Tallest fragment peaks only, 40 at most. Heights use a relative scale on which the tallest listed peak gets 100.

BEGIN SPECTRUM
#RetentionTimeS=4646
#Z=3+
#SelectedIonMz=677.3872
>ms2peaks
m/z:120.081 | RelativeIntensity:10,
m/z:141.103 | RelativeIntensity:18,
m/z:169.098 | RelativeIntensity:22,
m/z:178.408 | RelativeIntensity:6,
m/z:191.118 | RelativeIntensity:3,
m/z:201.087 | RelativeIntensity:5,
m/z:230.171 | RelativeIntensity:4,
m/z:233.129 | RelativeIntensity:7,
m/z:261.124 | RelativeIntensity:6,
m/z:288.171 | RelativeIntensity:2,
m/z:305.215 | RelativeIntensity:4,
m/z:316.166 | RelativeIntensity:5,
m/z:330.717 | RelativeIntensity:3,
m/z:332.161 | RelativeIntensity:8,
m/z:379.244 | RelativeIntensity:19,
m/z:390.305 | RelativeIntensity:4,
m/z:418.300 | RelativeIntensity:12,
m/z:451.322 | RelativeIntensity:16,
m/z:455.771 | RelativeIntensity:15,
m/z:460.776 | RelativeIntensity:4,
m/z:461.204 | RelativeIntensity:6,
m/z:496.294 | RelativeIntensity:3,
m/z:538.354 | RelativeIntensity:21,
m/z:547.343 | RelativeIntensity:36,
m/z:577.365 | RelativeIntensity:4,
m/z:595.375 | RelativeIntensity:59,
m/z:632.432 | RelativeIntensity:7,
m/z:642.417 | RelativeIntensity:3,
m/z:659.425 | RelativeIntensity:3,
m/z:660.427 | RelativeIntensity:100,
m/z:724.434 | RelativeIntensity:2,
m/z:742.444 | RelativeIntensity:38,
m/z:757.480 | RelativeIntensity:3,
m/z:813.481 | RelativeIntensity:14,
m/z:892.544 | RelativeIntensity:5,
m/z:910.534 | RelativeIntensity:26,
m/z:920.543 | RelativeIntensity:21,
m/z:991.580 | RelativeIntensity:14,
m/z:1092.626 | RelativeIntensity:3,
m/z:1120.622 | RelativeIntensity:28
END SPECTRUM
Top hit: (tmtpro)-IELPYAEPAFGSK(tmtpro) (confidence 0.99)
Modified residues: a TMTpro tag on the N-terminus and a TMTpro tag on K13; Formula: C83[13C]14H150N16[15N]4O26; Matched intensity: 92%; From protein: Putative pre-mRNA-splicing factor ATP-dependent RNA helicase DHX32 (DHX32, Q7L7V1); Protein's organism: Homo sapiens; Order not shown by the fragments: none
Annotated peaks:
imm F: 120.081
int(PA-CO): 141.103
int(PA): 169.098
int(AE): 201.087
int(PY-CO): 233.129
int(PY): 261.124
tag ion: 305.215
int(PAF): 316.166
int(PYA): 332.161
a1: 390.305
b1: 418.300
y1: 451.322
y6^2: 455.771
int(PYAE): 461.204
y2: 538.354
b2: 547.343
y3-H2O: 577.365
y3: 595.375
a3: 632.432
b3-H2O: 642.417
b3: 660.427
y4-H2O: 724.434
y4: 742.444
b4: 757.480
y5: 813.481
a5: 892.544
y6: 910.534
b5: 920.543
b6: 991.580
a7: 1092.626
b7: 1120.622

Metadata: The sample was obtained from Homo sapiens. Sample conditions: strain: HCT116; material: cell lysate; extract: soluble fraction after 48-58 °C heat gradient; multiplexed treatments: water control, O-acetyl-ADP-ribose, ADP-ribose, nicotinamide, NAD, AMP (1 mM each). Digestion: trypsin. Spectra from Orbitrap Fusion Lumos, fragmentation method HCD.